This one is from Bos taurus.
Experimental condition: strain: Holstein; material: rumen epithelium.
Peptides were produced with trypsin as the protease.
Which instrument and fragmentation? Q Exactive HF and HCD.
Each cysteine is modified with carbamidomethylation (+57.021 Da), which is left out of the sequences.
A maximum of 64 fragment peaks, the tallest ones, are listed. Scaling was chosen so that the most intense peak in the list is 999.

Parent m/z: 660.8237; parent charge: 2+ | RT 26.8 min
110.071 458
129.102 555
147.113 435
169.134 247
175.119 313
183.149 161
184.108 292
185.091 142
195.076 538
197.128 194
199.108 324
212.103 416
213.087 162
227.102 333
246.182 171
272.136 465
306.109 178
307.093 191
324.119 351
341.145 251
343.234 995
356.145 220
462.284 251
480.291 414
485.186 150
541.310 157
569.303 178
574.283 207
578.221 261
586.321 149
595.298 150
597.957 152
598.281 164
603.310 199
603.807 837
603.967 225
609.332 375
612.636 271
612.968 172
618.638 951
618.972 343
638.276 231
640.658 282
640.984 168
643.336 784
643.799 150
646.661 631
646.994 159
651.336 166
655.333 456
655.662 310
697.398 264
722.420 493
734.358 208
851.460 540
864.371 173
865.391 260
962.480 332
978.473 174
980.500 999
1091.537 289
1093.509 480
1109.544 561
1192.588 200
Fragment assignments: 147.113: y1; 246.182: y2; 343.234: y3; 480.291: y4; 609.332: y5; 722.420: y6; 851.460: y7; 980.500: y8; 1109.544: y9; 603.807: y10^2; 212.103: b2; 341.145: b3; 129.102: y1-H2O; 462.284: y4-H2O; 1091.537: y9-H2O; 195.076: b2-NH3; 324.119: b3-NH3; 184.108: a2; 169.134: internal PV-CO; 197.128: internal PV; 199.108: internal PE-CO; 227.102: internal PE; 356.145: internal PEE; 485.186: internal PEEE; 110.071: imm H
Match: NPEEEIEHPVK [99%]
Molecular formula: C57H89N15O21; Monoisotopic mass: 1319.6357 Da; Mass error: -2.2 ppm; Explained intensity: 50%; Backbone bonds with an ion: 10 of 10; From protein: Protein-glutamine gamma-glutamyltransferase E (TGM3, A6QP57); Organism: Bos taurus; Cleavage: one end was not made by the enzyme